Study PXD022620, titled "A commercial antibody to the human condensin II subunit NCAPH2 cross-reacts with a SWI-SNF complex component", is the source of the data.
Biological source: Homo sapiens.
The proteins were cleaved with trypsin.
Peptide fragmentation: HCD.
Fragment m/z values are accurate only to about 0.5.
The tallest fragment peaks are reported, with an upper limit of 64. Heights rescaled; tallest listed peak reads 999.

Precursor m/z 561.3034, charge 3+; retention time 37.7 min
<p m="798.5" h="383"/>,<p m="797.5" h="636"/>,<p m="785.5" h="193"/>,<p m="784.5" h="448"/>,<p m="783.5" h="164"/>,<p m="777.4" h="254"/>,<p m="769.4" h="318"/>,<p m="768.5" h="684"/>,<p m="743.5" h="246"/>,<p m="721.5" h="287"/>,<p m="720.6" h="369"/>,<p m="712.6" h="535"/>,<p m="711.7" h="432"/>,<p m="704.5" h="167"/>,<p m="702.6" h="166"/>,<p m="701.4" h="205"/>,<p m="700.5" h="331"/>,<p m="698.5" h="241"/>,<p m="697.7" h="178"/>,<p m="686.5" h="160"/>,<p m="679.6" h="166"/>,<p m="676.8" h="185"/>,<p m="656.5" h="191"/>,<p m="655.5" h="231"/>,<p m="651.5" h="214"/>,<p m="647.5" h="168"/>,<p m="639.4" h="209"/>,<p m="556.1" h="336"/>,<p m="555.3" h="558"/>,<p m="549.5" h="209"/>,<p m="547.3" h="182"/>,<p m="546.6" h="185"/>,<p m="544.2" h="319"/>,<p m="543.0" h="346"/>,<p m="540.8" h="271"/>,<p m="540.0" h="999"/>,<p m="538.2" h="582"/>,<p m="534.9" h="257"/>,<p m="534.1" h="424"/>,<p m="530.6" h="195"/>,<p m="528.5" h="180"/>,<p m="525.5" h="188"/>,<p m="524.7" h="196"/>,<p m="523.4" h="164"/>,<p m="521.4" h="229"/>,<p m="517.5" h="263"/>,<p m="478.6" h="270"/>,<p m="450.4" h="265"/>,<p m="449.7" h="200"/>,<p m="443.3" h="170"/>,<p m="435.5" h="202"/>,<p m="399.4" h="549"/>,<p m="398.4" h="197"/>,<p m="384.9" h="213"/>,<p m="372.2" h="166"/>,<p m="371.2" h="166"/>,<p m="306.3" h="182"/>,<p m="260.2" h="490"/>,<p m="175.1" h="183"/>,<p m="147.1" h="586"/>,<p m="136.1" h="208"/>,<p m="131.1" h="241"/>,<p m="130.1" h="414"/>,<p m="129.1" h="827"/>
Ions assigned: y1 +K 147.1, y2 +L 260.2, y7 797.5, y7^2 399.4, y8^2 +T 449.7, y14^2 777.4, b7 784.5, b10^2 +TAH 547.3, b13^2 +EIS 711.7, b14^2 +L 768.5, y1-H2O 129.1, b8^2 or y4-NH3 443.3, precursor-H2O^3 555.3, b7 iso1 785.5, y7 iso1 798.5
Putative IDs:
#1 EGTRSPRTAHEISLK, medium, 70%
#2 DVIKQAQNEKSFFK, very low, 10%
The fragments do not clearly separate these candidates.
Measured neutral mass: 1680.888 Da